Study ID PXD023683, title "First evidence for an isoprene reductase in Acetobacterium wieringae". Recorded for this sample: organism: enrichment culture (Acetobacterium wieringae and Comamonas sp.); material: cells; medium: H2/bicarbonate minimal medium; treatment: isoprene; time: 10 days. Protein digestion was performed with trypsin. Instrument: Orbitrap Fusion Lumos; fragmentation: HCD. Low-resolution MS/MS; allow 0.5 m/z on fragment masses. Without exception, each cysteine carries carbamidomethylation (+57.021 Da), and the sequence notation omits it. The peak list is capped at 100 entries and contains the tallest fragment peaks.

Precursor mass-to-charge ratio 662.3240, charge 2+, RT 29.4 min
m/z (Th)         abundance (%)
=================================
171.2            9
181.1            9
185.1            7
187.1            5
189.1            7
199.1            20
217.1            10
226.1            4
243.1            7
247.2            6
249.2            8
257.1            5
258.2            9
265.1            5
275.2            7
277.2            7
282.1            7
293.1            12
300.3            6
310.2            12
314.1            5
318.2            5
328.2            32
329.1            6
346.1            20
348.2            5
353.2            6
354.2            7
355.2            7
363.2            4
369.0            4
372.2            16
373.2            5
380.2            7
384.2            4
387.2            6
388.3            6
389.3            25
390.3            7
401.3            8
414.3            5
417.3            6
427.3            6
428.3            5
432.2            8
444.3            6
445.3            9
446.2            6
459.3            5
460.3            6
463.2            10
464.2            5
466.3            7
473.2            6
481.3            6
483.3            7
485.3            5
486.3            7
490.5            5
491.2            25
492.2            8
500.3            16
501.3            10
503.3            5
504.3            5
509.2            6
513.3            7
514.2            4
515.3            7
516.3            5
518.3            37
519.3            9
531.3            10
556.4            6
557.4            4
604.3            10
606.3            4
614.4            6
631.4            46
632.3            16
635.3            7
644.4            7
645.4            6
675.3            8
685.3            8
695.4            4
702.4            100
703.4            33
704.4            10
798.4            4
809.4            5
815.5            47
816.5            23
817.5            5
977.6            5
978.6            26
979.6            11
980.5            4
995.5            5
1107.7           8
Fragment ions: 275.2 = y2 +QK, 389.3 = y3 +N, 518.3 = y4 +E, 631.4 = y5 +I, 702.4 = y6 +A, 815.5 = y7 +L, 978.6 = y8 +Y, 1107.7 = y9 +E, 217.1 = b2 +ES, 346.1 = b3 +E, 509.2 = b4 +Y, 258.2 = y2-NH3, 372.2 = y3-NH3, 500.3 = y4-H2O, 614.4 = y5-NH3, 685.3 = y6-NH3, 798.4 = y7-NH3, 199.1 = b2-H2O, 328.2 = b3-H2O, 491.2 = b4-H2O, 604.3 = b5-H2O, 675.3 = b6-H2O, 189.1 = a2, 318.2 = a3, 481.3 = a4, 373.2 = y3-NH3 13C, 390.3 = y3 13C, 492.2 = b4-H2O 13C, 519.3 = y4 13C, 632.3 = y5 13C, 703.4 = y6 13C, 816.5 = y7 13C, 979.6 = y8 13C
Proposed peptide: ESEYLAIENQK [high]
Modifications: none
Theoretical neutral mass: 1322.6354 Da
Precursor error: -1.5 ppm
Explained intensity: 59%
Precursor neutral mass: 1322.633 Da